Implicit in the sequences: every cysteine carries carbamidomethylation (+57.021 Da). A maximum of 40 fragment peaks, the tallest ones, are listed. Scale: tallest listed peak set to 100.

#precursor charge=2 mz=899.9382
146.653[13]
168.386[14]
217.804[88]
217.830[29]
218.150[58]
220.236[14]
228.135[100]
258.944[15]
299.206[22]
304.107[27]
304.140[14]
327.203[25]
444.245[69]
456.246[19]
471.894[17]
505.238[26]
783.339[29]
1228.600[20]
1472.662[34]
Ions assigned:
ion	m/z
y2	218.150
b3	228.135
a4	299.206
b4	327.203
y4	444.245
b5	456.246
y11	1228.600
y13	1472.662
Call: GAVVEDAEEPKTEPEAK
Estimated confidence: 90%
Molecular formula: C76H123N19O31; Theoretical neutral mass: 1797.8632 Da; Matched intensity: 55%; Backbone bonds with an ion: 6 of 16; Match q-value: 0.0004; Residues the ladder does not order: G1-V3, A7-E13, P14-E15, A16-K17

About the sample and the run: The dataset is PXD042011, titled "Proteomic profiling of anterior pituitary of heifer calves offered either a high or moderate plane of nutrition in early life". Organism of origin: Bos taurus. Experimental condition: material: anterior pituitary; time: 21 weeks of age. Protease for the digest: trypsin. Fragmentation was carried out by HCD, with Q Exactive HF as the instrument.